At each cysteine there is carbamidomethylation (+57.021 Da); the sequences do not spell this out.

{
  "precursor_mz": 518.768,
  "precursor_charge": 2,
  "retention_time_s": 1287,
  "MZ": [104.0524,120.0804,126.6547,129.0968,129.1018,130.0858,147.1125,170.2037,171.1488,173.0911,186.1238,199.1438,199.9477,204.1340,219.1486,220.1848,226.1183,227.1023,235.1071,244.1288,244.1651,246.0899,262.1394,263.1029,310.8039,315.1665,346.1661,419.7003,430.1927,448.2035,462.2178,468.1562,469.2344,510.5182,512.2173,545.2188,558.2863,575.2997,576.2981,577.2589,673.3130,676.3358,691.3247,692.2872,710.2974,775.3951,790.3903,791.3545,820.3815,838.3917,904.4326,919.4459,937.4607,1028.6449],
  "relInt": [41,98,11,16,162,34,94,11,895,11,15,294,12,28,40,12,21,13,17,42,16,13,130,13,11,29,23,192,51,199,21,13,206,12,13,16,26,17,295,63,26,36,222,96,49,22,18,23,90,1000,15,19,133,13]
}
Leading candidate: VVFDKGEDK
Assignment confidence: 99%
Modifications: none
Matched intensity: 87%
Cleavages seen: 7 of 8
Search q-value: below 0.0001
Source protein: Hypothetical lipoprotein (Fjoh_4978, A5F9Z8)
Residues: 38-46
Species: Flavobacterium johnsoniae
Neutral mass: 1035.521 Da
Residues whose order the peaks leave open: G6-E7
Ions assigned: [(147.11, "y1"), (262.14, "y2"), (448.20, "y4"), (576.30, "y5"), (691.32, "y6"), (346.17, "y6^2"), (838.39, "y7"), (419.70, "y7^2"), (937.46, "y8"), (469.23, "y8^2"), (199.14, "b2"), (775.40, "b7"), (129.10, "y1-H2O"), (130.09, "y1-NH3"), (244.13, "y2-H2O"), (430.19, "y4-H2O"), (558.29, "y5-H2O"), (673.31, "y6-H2O"), (820.38, "y7-H2O"), (919.45, "y8-H2O"), (315.17, "b6-NH3^2"), (171.15, "a2"), (186.12, "int KG"), (235.11, "int FD-CO"), (263.10, "int FD"), (120.08, "F immonium")]

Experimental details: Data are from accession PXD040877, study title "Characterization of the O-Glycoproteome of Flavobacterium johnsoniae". Sample origin: Flavobacterium johnsoniae UW101. Recorded for this sample: strain: UW101; extract: SDS-PAGE gel bands, trypsin digest. Proteolysis was carried out with trypsin. Spectrometer: Orbitrap Fusion Lumos.